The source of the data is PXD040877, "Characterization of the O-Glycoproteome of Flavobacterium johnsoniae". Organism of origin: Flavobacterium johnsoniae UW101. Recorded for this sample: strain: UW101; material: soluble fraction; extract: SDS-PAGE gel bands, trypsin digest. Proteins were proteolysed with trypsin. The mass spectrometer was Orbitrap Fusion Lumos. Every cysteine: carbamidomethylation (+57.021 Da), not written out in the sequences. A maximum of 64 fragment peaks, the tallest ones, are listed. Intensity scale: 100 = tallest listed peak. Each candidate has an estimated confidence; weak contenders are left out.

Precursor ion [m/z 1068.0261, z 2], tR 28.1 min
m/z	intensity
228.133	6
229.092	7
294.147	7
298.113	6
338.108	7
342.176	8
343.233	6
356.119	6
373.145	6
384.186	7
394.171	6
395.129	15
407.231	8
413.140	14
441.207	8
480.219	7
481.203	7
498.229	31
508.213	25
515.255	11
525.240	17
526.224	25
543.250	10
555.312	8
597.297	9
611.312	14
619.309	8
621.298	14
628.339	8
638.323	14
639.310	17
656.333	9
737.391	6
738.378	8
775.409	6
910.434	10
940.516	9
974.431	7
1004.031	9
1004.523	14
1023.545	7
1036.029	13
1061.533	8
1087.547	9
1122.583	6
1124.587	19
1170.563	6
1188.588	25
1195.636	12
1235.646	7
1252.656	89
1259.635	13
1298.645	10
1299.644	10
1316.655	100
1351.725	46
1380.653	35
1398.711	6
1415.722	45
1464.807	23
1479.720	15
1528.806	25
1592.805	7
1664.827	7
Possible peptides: {"GGSNGGLLVGATM[Oxidation]TQRPDLM[Oxidation]K": "strong, 90%"}
Modified residues: oxidation on M13 and oxidation on M20 | Elemental formula: C87H151N27O31S2 | Protein: prolyl oligopeptidase (Fjoh_1313, A5FKD2) | Protein's organism: Flavobacterium johnsoniae | Residues the ladder does not order: G1-G5, G6-L7, G10-M13, T14-Q15, P17-D18, M20-K21
Ion assignments: y2 294.15 | y3 407.23 | y5 619.31 | y6 775.41 | y8 1004.52 | y12 1380.65 | y13 1479.72 | y14 1592.81 | b5 373.15 | b7 543.25 | b8 656.33 | y3-CH4SO 343.23 | y5-CH4SO 555.31 | y8-CH4SO 940.52 | y9-CH4SO 1087.55 | y11-CH4SO 1259.64 | y12-CH4SO 1316.66 | y13-CH4SO 1415.72 | y14-CH4SO 1528.81 | b4-H2O 298.11 | b5-NH3 356.12 | b6-NH3 413.14 | b7-H2O 525.24 | b7-NH3 526.22 | b8-H2O 638.32 | b8-NH3 639.31 | b9-H2O 737.39 | b9-NH3 738.38 | b18-CH4SO 1664.83 | a7 515.26 | a8 628.34 | parent-CH4SO++ 1036.03 | GGL internal 228.13 | NGG internal 229.09 | NGGL internal 342.18